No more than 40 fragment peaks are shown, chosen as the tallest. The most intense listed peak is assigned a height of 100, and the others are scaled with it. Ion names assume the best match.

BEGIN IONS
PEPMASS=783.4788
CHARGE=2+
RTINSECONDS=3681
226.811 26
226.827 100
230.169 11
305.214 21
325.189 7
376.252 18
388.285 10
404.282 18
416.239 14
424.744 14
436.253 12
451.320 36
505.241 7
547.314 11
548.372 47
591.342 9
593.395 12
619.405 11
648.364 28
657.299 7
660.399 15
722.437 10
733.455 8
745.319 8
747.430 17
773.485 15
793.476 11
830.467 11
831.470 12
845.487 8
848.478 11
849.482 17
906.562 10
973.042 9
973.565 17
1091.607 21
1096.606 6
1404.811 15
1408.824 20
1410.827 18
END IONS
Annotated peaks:
mz,ion
451.320,y1 +K[TMTpro]
593.395,y3 +AA
722.437,y4 +E
793.476,y5 +A
906.562,y6 +L
547.314,b2 +[TMTpro]-NQ
660.399,b3 +L
773.485,b4 +L
973.565,b6 +AE
305.214,tag ion
Possible peptides:
1. [TMTpro]-NQLLAEAAK[TMTpro], probability 0.99
Mods: a TMTpro tag on the N-terminus and a TMTpro tag on K9; Formula: C57[13C]14H122N14[15N]4O20; Theoretical neutral mass: 1564.9434 Da; Backbone bonds with an ion: 6 of 8; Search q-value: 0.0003; Neutral mass: 1564.943 Da; Residues whose order the peaks leave open: N1-Q2

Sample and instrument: Digest: trypsin. Which instrument? Orbitrap Fusion Lumos.